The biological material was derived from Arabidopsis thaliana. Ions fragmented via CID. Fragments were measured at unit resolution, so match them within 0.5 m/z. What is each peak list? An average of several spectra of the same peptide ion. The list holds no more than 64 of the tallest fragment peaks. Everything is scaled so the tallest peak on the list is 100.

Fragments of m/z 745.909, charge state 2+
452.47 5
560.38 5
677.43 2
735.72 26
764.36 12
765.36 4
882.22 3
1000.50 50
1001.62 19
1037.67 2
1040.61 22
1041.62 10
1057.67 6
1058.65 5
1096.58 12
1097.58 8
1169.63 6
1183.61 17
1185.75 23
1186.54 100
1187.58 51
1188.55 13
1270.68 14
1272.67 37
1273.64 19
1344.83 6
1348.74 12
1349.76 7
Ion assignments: [(1000.50, "y(6)"), (764.36, "b(4)"), (1040.61, "b(6) +FE"), (560.38, "b(2)-H2O"), (765.36, "b(4) isotope"), (1001.62, "y(6) isotope"), (1041.62, "b(6) isotope")]
Suggested sequence: [+304.2054]-WSGEFEK[+304.2054], probability 90%
Modified residues: an iTRAQ 8-plex tag on the N-terminus and an iTRAQ 8-plex tag on K7; Elemental formula: C55[13C]14H103N15[15N]2O19; Calculated monoisotopic mass: 1489.8027 Da; Share of listed intensity explained: 25%; Protein match: MLP-like protein 423 (MLP423, Q93VR4); Protein's organism: Arabidopsis thaliana; Order not fixed by the main ion series: S2-E4, F5-E6